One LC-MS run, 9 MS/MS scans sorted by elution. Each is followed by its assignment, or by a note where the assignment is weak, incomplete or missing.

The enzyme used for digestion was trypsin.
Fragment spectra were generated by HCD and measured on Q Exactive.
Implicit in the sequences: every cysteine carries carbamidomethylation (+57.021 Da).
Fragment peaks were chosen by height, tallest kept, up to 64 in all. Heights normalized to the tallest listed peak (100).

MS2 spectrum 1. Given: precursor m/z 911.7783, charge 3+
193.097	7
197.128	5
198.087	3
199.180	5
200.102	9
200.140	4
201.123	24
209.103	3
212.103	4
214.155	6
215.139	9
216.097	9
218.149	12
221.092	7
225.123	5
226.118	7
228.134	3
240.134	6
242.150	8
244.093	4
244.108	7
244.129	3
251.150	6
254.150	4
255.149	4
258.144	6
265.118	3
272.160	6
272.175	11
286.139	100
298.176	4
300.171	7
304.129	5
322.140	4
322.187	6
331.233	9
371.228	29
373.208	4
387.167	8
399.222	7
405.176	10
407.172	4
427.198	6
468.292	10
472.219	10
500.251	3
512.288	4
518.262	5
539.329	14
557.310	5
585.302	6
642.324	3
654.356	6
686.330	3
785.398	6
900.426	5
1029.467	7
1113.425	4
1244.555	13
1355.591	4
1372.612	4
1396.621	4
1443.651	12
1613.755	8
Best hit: LGDIWGFTTIGIAQSQ(+0.98)EEMDAHLAK at M+1
Confidence in the match: 0.35
Also possible: LGDIWGFTTIGIAQ(+0.98)SQEEMDAHLAK at M+1 (prob. 0.30); LGDIWGFTTIGIAQSQEEMDAHLAK at M+2 (prob. 0.25)
Labelled peaks (best match):
193.097	7	none
197.128	5	none
198.087	3	none
199.180	5	none
200.102	9	none
200.140	4	y2-H2O
201.123	24	y2-NH3
209.103	3	none
212.103	4	none
214.155	6	none
215.139	9	none
216.097	9	none
218.149	12	y2
221.092	7	none
225.123	5	none
226.118	7	none
228.134	3	none
240.134	6	none
242.150	8	internal GIA
244.093	4	none
244.108	7	none
244.129	3	none
251.150	6	none
254.150	4	internal TIG-H2O
255.149	4	none
258.144	6	a3
265.118	3	none
272.160	6	internal TIG
272.175	11	none
286.139	100	b3
298.176	4	none
300.171	7	none
304.129	5	none
322.140	4	none
322.187	6	internal AHL
331.233	9	y3
371.228	29	a4
373.208	4	internal TTIG
387.167	8	none
399.222	7	b4
405.176	10	none
407.172	4	none
427.198	6	none
468.292	10	y4
472.219	10	internal GDIW
500.251	3	none
512.288	4	none
518.262	5	none
539.329	14	y5
557.310	5	a5
585.302	6	b5
642.324	3	b6
654.356	6	y6
686.330	3	none
785.398	6	y7
900.426	5	none
1029.467	7	none
1113.425	4	none
1244.555	13	none
1355.591	4	none
1372.612	4	none
1396.621	4	none
1443.651	12	none
1613.755	8	none

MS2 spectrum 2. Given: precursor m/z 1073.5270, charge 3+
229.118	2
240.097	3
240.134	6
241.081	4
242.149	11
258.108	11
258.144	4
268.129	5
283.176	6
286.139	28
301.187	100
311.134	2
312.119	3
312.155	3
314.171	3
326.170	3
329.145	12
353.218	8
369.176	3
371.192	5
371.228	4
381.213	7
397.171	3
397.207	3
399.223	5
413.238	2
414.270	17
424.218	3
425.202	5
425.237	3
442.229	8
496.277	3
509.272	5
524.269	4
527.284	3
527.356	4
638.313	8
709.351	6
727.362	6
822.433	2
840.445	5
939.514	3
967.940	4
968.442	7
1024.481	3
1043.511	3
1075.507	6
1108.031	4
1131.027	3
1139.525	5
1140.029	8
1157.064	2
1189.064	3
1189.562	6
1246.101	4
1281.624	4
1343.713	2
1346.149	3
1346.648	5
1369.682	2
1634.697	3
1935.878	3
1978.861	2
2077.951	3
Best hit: EGVIQEALVETIGCTGMTHSAAM(+15.99)ASEILPGK at M+2
Confidence in the match: 0.55
Also possible: EGVIQEALVETIGCTGM(+15.99)THSAAMASEILPGK at M+2 (prob. 0.35)
Labelled peaks (best match):
229.118	2	internal VE
240.097	3	internal QE-H2O
240.134	6	none
241.081	4	none
242.149	11	internal IQ
258.108	11	internal QE
258.144	4	a3
268.129	5	b3-H2O
283.176	6	y3-H2O
286.139	28	b3
301.187	100	y3
311.134	2	internal QEA-H2O
312.119	3	none
312.155	3	none
314.171	3	internal EAL
326.170	3	none
329.145	12	internal QEA
353.218	8	none
369.176	3	none
371.192	5	internal IQE
371.228	4	a4
381.213	7	b4-H2O
397.171	3	none
397.207	3	none
399.223	5	b4
413.238	2	internal EALV
414.270	17	y4
424.218	3	none
425.202	5	none
425.237	3	none
442.229	8	internal IQEA
496.277	3	none
509.272	5	b5-H2O
524.269	4	none
527.284	3	b5
527.356	4	y5
638.313	8	b6-H2O
709.351	6	b7-H2O
727.362	6	b7
822.433	2	b8-H2O
840.445	5	b8
939.514	3	b9
967.940	4	y19^2
968.442	7	y19^2 iso1
1024.481	3	y20^2
1043.511	3	none
1075.507	6	none
1108.031	4	none
1131.027	3	none
1139.525	5	y22^2
1140.029	8	y22^2 iso1
1157.064	2	y23-CH4SO^2
1189.064	3	y23^2
1189.562	6	y23^2 iso1
1246.101	4	none
1281.624	4	none
1343.713	2	none
1346.149	3	none
1346.648	5	none
1369.682	2	none
1634.697	3	none
1935.878	3	none
1978.861	2	none
2077.951	3	none

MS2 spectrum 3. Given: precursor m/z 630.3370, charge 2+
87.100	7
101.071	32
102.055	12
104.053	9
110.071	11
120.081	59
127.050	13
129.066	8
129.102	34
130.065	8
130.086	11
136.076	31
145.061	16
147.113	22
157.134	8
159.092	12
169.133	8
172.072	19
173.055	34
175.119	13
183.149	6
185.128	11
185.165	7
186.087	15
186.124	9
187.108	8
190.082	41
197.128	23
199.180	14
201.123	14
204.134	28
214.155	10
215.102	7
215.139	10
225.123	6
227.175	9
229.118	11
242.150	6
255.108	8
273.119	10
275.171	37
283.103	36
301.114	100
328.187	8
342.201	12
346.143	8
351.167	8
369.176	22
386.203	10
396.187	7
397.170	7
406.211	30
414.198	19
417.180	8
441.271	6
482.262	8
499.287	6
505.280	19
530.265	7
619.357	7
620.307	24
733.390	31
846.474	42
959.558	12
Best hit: N(+0.98)GQILLDVMAGK
Confidence in the match: 0.95
Also possible: none found
Molecular formula: C54H94N14O18S | Intensity explained: 66% | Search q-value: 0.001 | Stretches of unproven order: N1-G2
Labelled peaks:
87.100	7	none
101.071	32	Imm-Q
102.055	12	none
104.053	9	Imm-M
110.071	11	none
120.081	59	none
127.050	13	none
129.066	8	internal AG
129.102	34	y1-H2O
130.065	8	none
130.086	11	y1-NH3
136.076	31	none
145.061	16	a2
147.113	22	y1
157.134	8	none
159.092	12	none
169.133	8	none
172.072	19	none
173.055	34	b2
175.119	13	none
183.149	6	none
185.128	11	none
185.165	7	none
186.087	15	internal GQ
186.124	9	y2-H2O
187.108	8	y2-NH3
190.082	41	none
197.128	23	none
199.180	14	internal IL-CO
201.123	14	internal LD-CO
204.134	28	y2
214.155	10	internal QI-CO
215.102	7	internal DV
215.139	10	none
225.123	6	none
227.175	9	internal IL
229.118	11	internal LD
242.150	6	internal QI
255.108	8	none
273.119	10	a3
275.171	37	y3
283.103	36	b3-H2O
301.114	100	b3
328.187	8	internal LDV
342.201	12	internal LLD
346.143	8	internal DVM
351.167	8	none
369.176	22	none
386.203	10	a4
396.187	7	b4-H2O
397.170	7	b4-NH3
406.211	30	y4
414.198	19	b4
417.180	8	internal DVMA
441.271	6	internal LLDV
482.262	8	none
499.287	6	none
505.280	19	y5
530.265	7	none
619.357	7	none
620.307	24	y6
733.390	31	y7
846.474	42	y8
959.558	12	y9

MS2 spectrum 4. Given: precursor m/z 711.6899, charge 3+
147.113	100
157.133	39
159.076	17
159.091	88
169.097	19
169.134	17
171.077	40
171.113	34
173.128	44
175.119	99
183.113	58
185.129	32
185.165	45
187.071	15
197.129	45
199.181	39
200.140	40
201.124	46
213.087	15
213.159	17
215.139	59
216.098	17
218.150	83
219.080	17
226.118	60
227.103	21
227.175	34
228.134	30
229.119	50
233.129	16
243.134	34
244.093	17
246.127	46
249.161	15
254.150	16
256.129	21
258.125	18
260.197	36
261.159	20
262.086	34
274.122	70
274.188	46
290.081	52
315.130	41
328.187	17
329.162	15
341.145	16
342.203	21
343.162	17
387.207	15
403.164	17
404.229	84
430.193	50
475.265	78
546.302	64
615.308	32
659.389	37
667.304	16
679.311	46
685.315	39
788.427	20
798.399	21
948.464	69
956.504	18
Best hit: DKDAPASICLICEIAAWAK at M+1
Confidence in the match: 0.99
Also possible: none found
Molecular formula: C93H150N24O29S2 | Intensity explained: 65% | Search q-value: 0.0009 | Stretches of unproven order: D1-A4, P5-S7, C9-I11
Labelled peaks:
147.113	100	y1
157.133	39	internal IA-CO
159.076	17	internal AS
159.091	88	Imm-W
169.097	19	internal AP
169.134	17	none
171.077	40	b3-H2O^2
171.113	34	none
173.128	44	none
175.119	99	none
183.113	58	none
185.129	32	internal IA
185.165	45	none
187.071	15	internal DA
197.129	45	none
199.181	39	internal LI-CO
200.140	40	y2-H2O
201.124	46	y2-NH3
213.087	15	none
213.159	17	none
215.139	59	internal EI-CO
216.098	17	none
218.150	83	y2
219.080	17	none
226.118	60	b2-H2O
227.103	21	b2-NH3
227.175	34	internal LI
228.134	30	none
229.119	50	none
233.129	16	none
243.134	34	internal EI
244.093	17	none
246.127	46	internal IC-CO
249.161	15	none
254.150	16	none
256.129	21	internal PAS
258.125	18	internal AW
260.197	36	none
261.159	20	none
262.086	34	internal CE-CO
274.122	70	internal IC
274.188	46	none
290.081	52	internal CE
315.130	41	none
328.187	17	none
329.162	15	internal AAW
341.145	16	b3-H2O
342.203	21	none
343.162	17	b7^2
387.207	15	y3-NH3
403.164	17	internal ICE
404.229	84	y3
430.193	50	b4
475.265	78	y4
546.302	64	y5
615.308	32	none
659.389	37	y6
667.304	16	b7-H2O
679.311	46	none
685.315	39	b7
788.427	20	y7
798.399	21	b8
948.464	69	y8
956.504	18	none

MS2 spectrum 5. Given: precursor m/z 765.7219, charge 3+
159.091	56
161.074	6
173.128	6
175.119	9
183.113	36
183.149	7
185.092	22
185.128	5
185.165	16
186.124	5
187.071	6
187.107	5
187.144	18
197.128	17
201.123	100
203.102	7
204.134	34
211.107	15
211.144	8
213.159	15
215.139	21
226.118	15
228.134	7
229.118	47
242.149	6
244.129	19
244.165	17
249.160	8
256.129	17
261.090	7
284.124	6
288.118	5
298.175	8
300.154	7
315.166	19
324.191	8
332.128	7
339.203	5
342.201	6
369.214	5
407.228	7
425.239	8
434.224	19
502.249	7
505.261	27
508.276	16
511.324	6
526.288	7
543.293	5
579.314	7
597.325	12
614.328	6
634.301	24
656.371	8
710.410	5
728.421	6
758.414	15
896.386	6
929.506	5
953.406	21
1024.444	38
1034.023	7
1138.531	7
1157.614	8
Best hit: EVLTTALDKWIAGMMEATEGK at M+1
Confidence in the match: 0.99
Also possible: none found
Molecular formula: C100H164N24O33S2 | Intensity explained: 73% | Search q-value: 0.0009 | Stretches of unproven order: E1-V2, T4-L7, D8-W10, T18-E19, G20-K21
Labelled peaks:
159.091	56	Imm-W
161.074	6	none
173.128	6	none
175.119	9	none
183.113	36	none
183.149	7	none
185.092	22	internal TT-H2O
185.128	5	internal AL
185.165	16	internal VL-CO
186.124	5	y2-H2O
187.071	6	internal EG
187.107	5	y2-NH3
187.144	18	internal LT-CO
197.128	17	internal LT-H2O
201.123	100	a2
203.102	7	internal TT
204.134	34	y2
211.107	15	b2-H2O
211.144	8	none
213.159	15	internal VL
215.139	21	internal LT
226.118	15	none
228.134	7	none
229.118	47	b2
242.149	6	internal IAG
244.129	19	y5-H2O^2
244.165	17	none
249.160	8	none
256.129	17	none
261.090	7	internal ME
284.124	6	none
288.118	5	internal TEG
298.175	8	none
300.154	7	internal ALD
315.166	19	y3-H2O
324.191	8	b3-H2O
332.128	7	internal MEA
339.203	5	none
342.201	6	b3
369.214	5	none
407.228	7	none
425.239	8	b4-H2O
434.224	19	y4
502.249	7	none
505.261	27	y5
508.276	16	none
511.324	6	none
526.288	7	b5-H2O
543.293	5	internal LDKW
579.314	7	b10^2
597.325	12	b6-H2O
614.328	6	none
634.301	24	y6
656.371	8	none
710.410	5	b7-H2O
728.421	6	b7
758.414	15	none
896.386	6	y8
929.506	5	none
953.406	21	y9
1024.444	38	y10
1034.023	7	none
1138.531	7	none
1157.614	8	b10

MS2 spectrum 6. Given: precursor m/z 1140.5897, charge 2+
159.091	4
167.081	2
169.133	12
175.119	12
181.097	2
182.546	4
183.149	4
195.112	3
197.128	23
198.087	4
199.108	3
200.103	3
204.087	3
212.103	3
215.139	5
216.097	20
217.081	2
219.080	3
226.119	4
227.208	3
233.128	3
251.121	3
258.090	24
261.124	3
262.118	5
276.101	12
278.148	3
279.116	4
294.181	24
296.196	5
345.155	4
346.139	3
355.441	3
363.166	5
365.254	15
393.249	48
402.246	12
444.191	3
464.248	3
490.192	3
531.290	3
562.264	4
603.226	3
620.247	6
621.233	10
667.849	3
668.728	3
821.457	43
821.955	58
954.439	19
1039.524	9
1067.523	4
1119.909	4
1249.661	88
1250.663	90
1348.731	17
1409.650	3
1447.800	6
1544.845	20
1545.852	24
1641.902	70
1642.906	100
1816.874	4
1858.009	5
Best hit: GSMFNTPPVVPIYTLMENLR at M+1
Confidence in the match: 0.99
Also possible: none found
Molecular formula: C103H163N25O29S2 | Intensity explained: 77% | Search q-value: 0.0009 | Stretches of unproven order: G1-M3, F4-T6, P11-I12, Y13-M16, N18-L19
Labelled peaks:
159.091	4	none
167.081	2	none
169.133	12	none
175.119	12	y1
181.097	2	none
182.546	4	none
183.149	4	none
195.112	3	none
197.128	23	none
198.087	4	none
199.108	3	none
200.103	3	none
204.087	3	none
212.103	3	none
215.139	5	none
216.097	20	none
217.081	2	none
219.080	3	none
226.119	4	none
227.208	3	none
233.128	3	none
251.121	3	none
258.090	24	b3-H2O
261.124	3	none
262.118	5	none
276.101	12	b3
278.148	3	none
279.116	4	none
294.181	24	internal PPV
296.196	5	internal PVV
345.155	4	internal FNT-H2O
346.139	3	none
355.441	3	none
363.166	5	internal FNT
365.254	15	none
393.249	48	internal PPVV
402.246	12	y3
444.191	3	none
464.248	3	none
490.192	3	none
531.290	3	y4
562.264	4	none
603.226	3	none
620.247	6	b6-H2O
621.233	10	b6-NH3
667.849	3	none
668.728	3	none
821.457	43	y14^2
821.955	58	y14^2 iso1
954.439	19	none
1039.524	9	y8
1067.523	4	none
1119.909	4	none
1249.661	88	y10
1250.663	90	y10 iso1
1348.731	17	y11
1409.650	3	none
1447.800	6	y12
1544.845	20	y13
1545.852	24	y13 iso1
1641.902	70	y14
1642.906	100	y14 iso1
1816.874	4	none
1858.009	5	none

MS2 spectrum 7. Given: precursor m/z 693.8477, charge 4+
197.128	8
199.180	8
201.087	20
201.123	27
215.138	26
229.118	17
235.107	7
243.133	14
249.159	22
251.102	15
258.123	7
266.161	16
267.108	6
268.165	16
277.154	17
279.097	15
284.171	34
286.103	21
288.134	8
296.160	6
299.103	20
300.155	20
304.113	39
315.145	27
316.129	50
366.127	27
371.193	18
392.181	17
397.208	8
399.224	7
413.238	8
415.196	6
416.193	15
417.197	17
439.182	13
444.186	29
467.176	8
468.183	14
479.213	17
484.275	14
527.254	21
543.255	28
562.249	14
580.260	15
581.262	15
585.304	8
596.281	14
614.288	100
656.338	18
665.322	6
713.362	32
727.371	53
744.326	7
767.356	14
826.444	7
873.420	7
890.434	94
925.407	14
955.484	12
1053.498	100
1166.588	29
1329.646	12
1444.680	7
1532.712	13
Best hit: GAWEVIGIEALTSDYLYYISNEHK at M+1
Confidence in the match: 0.99
Also possible: none found
Molecular formula: C128H187N29O40 | Intensity explained: 86% | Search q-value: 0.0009 | Stretches of unproven order: G1-W3, L11-S13, N21-E22, H23-K24
Labelled peaks:
197.128	8	internal LT-H2O
199.180	8	none
201.087	20	internal EA
201.123	27	internal IS
215.138	26	internal LT
229.118	17	internal EV
235.107	7	none
243.133	14	internal IE
249.159	22	internal YL-CO
251.102	15	internal DY-CO
258.123	7	internal AW
266.161	16	y2-H2O
267.108	6	internal EH
268.165	16	none
277.154	17	internal YL
279.097	15	internal DY
284.171	34	y2
286.103	21	internal TSD-H2O
288.134	8	internal WE-CO
296.160	6	none
299.103	20	none
300.155	20	internal GIE
304.113	39	internal TSD
315.145	27	b3
316.129	50	internal WE
366.127	27	internal SDY
371.193	18	internal GIEA
392.181	17	internal DYL
397.208	8	none
399.224	7	internal EVIG
413.238	8	internal IGIE
415.196	6	internal WEV
416.193	15	a4
417.197	17	internal LTSD
439.182	13	none
444.186	29	b4
467.176	8	internal TSDY
468.183	14	internal SNEH
479.213	17	internal SDYL
484.275	14	none
527.254	21	y4
543.255	28	b5
562.249	14	none
580.260	15	none
581.262	15	none
585.304	8	none
596.281	14	y5-H2O
614.288	100	y5
656.338	18	b6
665.322	6	y10^2
713.362	32	b7
727.371	53	y6
744.326	7	none
767.356	14	none
826.444	7	b8
873.420	7	y14^2
890.434	94	y7
925.407	14	none
955.484	12	b9
1053.498	100	y8
1166.588	29	y9
1329.646	12	y10
1444.680	7	y11
1532.712	13	none

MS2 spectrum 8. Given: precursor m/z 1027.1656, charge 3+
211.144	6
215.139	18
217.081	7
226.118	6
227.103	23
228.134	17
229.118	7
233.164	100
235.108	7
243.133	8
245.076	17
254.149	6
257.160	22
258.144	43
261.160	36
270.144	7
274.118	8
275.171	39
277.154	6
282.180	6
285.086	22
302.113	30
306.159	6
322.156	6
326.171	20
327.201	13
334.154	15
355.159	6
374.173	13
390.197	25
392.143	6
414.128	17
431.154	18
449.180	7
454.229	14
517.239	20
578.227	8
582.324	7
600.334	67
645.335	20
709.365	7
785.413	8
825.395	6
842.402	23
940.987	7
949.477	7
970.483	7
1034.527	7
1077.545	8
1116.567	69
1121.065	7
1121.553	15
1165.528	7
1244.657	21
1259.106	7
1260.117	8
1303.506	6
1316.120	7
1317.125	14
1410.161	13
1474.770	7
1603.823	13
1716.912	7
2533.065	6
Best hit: LFWDEFSSWYLEMVKPAYGQPIDQK at M+2
Confidence in the match: 0.90
Also possible: none found
Molecular formula: C147H205N31O40S | Intensity explained: 71% | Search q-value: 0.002 | Stretches of unproven order: L1-F2, D4-Y10, M13-V14, P16-Y18, G19-Q20, P21-I22, Q24-K25
Labelled peaks:
211.144	6	internal PI
215.139	18	internal LE-CO
217.081	7	internal DE-CO
226.118	6	internal QP
227.103	23	none
228.134	17	none
229.118	7	internal ID
233.164	100	a2
235.108	7	internal FS
243.133	8	internal LE
245.076	17	internal DE
254.149	6	none
257.160	22	y2-H2O
258.144	43	y2-NH3
261.160	36	b2
270.144	7	none
274.118	8	internal SW
275.171	39	y2
277.154	6	internal YL
282.180	6	none
285.086	22	none
302.113	30	internal WD
306.159	6	internal FW-CO
322.156	6	none
326.171	20	internal PID
327.201	13	none
334.154	15	internal FW
355.159	6	none
374.173	13	internal LEM
390.197	25	y3
392.143	6	internal DEF
414.128	17	none
431.154	18	internal WDE
449.180	7	internal FWD
454.229	14	internal QPID
517.239	20	internal PAYGQ
578.227	8	internal FWDE
582.324	7	y5-H2O
600.334	67	y5
645.335	20	none
709.365	7	none
785.413	8	y7
825.395	6	none
842.402	23	none
940.987	7	none
949.477	7	none
970.483	7	none
1034.527	7	none
1077.545	8	none
1116.567	69	y10
1121.065	7	none
1121.553	15	none
1165.528	7	none
1244.657	21	y11
1259.106	7	none
1260.117	8	none
1303.506	6	none
1316.120	7	y22^2
1317.125	14	none
1410.161	13	none
1474.770	7	y13
1603.823	13	y14
1716.912	7	y15
2533.065	6	none

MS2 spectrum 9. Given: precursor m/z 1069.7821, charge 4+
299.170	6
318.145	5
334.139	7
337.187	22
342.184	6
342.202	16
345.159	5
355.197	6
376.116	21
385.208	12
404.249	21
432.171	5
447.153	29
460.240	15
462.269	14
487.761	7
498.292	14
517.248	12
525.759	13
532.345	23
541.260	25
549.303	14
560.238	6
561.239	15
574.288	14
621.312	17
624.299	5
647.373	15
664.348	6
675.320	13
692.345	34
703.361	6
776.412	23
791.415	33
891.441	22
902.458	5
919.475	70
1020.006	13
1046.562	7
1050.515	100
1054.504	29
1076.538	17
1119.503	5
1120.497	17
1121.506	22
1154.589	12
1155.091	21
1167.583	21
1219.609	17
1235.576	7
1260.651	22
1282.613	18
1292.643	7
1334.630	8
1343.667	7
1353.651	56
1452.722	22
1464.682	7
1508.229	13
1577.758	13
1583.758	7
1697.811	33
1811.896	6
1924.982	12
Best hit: LNANAHAVQMPIGSADTFEGVIDLINMVADIYDEDKLGSK at M+1
Confidence in the match: 0.99
Also possible: none found
Molecular formula: C186H296N48O63S2 | Intensity explained: 73% | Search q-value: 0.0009 | Stretches of unproven order: L1-A3, N4-H6, G13-T17, F18-E19, G20-V21, D23-I25, L37-K40
Labelled peaks:
299.170	6	b3
318.145	5	none
334.139	7	internal FEG
337.187	22	none
342.184	6	internal MPI
342.202	16	internal IDL
345.159	5	internal NMV
355.197	6	internal PIGS
376.116	21	none
385.208	12	internal GVID
404.249	21	y4
432.171	5	none
447.153	29	none
460.240	15	b9^2
462.269	14	none
487.761	7	none
498.292	14	none
517.248	12	b10-NH3^2
525.759	13	b10^2
532.345	23	y5
541.260	25	internal PIGSAD
549.303	14	none
560.238	6	none
561.239	15	none
574.288	14	b11^2
621.312	17	b6
624.299	5	none
647.373	15	y6
664.348	6	a7
675.320	13	b7-NH3
692.345	34	b7
703.361	6	none
776.412	23	y7
791.415	33	b8
891.441	22	y8
902.458	5	none
919.475	70	b9
1020.006	13	y18^2
1046.562	7	none
1050.515	100	b10
1054.504	29	y9
1076.538	17	y19^2
1119.503	5	none
1120.497	17	none
1121.506	22	none
1154.589	12	y21^2
1155.091	21	y21^2 iso1
1167.583	21	y10
1219.609	17	none
1235.576	7	none
1260.651	22	b12
1282.613	18	y11
1292.643	7	y23^2
1334.630	8	none
1343.667	7	none
1353.651	56	y12
1452.722	22	y13
1464.682	7	none
1508.229	13	y28^2
1577.758	13	none
1583.758	7	y14
1697.811	33	y15
1811.896	6	none
1924.982	12	none